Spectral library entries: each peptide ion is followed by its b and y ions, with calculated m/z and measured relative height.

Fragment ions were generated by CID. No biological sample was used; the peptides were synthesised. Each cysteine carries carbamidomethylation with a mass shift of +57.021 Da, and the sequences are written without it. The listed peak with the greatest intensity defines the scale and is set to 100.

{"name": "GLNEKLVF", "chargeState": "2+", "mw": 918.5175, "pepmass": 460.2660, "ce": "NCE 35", "ions": {"166.086": [45, "y1"], "171.113": [7, "b2"], "265.155": [9, "y2"], "285.156": [2, "b3"], "375.213": [18, "y6²⁺"], "377.727": [9, "b7²⁺"], "378.239": [5, "y3"], "414.198": [3, "b4"], "431.755": [1, "y7²⁺"], "506.334": [4, "y4"], "542.293": [2, "b5"], "635.376": [6, "y5"], "655.377": [12, "b6"], "749.419": [28, "y6"], "754.446": [100, "b7"]}}

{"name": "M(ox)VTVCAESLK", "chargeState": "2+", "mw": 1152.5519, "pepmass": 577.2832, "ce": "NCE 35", "ions": {"247.111": [24, "b2"], "260.197": [1, "y2"], "347.229": [10, "y3"], "348.159": [14, "b3"], "354.173": [1, "y6²⁺"], "447.227": [3, "b4"], "454.231": [2, "y8²⁺"], "476.271": [8, "y4"], "547.309": [10, "y5"], "607.258": [2, "b5"], "678.295": [2, "b6"], "707.339": [43, "y6"], "806.408": [34, "y7"], "807.338": [10, "b7"], "907.455": [100, "y8"], "1006.524": [3, "y9"], "1007.454": [3, "b9"]}}

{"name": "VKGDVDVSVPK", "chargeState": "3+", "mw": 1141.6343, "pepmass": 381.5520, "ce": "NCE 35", "ions": {"147.113": [2, "y1"], "215.637": [10, "y4²⁺"], "228.171": [3, "b2"], "244.166": [16, "y2"], "250.147": [3, "b5²⁺"], "265.171": [27, "y5²⁺"], "307.661": [40, "b6²⁺"], "322.684": [9, "y6²⁺"], "343.234": [60, "y3"], "357.195": [44, "b7²⁺"], "372.219": [4, "y7²⁺"], "400.219": [10, "b4"], "430.266": [100, "y4"], "450.245": [3, "b9²⁺"], "458.243": [5, "y9²⁺"], "499.287": [9, "b5"], "522.290": [4, "y10²⁺"], "529.334": [20, "y5"], "614.314": [45, "b6"], "644.361": [4, "y6"], "713.383": [6, "b7"], "800.415": [1, "b8"]}}

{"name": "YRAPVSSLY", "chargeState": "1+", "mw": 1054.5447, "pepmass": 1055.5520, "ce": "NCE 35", "ions": {"320.172": [9, "b2"], "391.209": [10, "b3"], "469.229": [2, "y4"], "587.330": [5, "b5"], "665.350": [12, "y6"], "674.362": [5, "b6"], "736.388": [12, "y7"], "761.394": [14, "b7"], "874.478": [40, "b8"], "892.489": [100, "y8"]}}

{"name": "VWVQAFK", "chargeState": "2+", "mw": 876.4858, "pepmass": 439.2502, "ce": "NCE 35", "ions": {"147.113": [2, "y1"], "286.155": [48, "b2"], "294.181": [4, "y2"], "365.218": [5, "y3"], "385.223": [5, "b3"], "389.716": [6, "y6²⁺"], "493.277": [15, "y4"], "584.319": [2, "b5"], "592.345": [100, "y5"], "731.388": [3, "b6"], "778.425": [16, "y6"]}}

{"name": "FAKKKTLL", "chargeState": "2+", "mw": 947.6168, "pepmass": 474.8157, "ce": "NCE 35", "ions": {"219.113": [8, "b2"], "245.186": [5, "y2"], "302.202": [3, "b5²⁺"], "347.208": [3, "b3"], "352.726": [1, "b6²⁺"], "365.763": [31, "y6²⁺"], "401.281": [28, "y7²⁺"], "409.268": [100, "b7²⁺"], "602.424": [25, "y5"], "603.398": [16, "b5"], "704.445": [4, "b6"], "730.519": [19, "y6"], "801.556": [6, "y7"], "817.529": [4, "b7"]}}

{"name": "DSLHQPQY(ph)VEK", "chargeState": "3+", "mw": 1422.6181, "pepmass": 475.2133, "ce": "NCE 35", "ions": {"138.581": [1, "y2²⁺"], "147.113": [2, "y1"], "203.066": [14, "b2"], "276.155": [6, "y2"], "316.150": [2, "b3"], "339.664": [5, "b6²⁺"], "373.660": [2, "y5²⁺"], "375.224": [9, "y3"], "403.693": [15, "b7²⁺"], "422.186": [36, "y6²⁺"], "453.209": [5, "b4"], "486.215": [2, "y7²⁺"], "525.208": [6, "b8²⁺"], "554.745": [37, "y8²⁺"], "574.742": [3, "b9²⁺"], "581.268": [11, "b5"], "611.287": [100, "y9²⁺"], "618.253": [32, "y4"], "639.264": [4, "b10²⁺"], "654.803": [13, "y10²⁺"], "678.321": [1, "b6"], "746.312": [2, "y5"], "843.365": [5, "y6"], "971.423": [1, "y7"]}}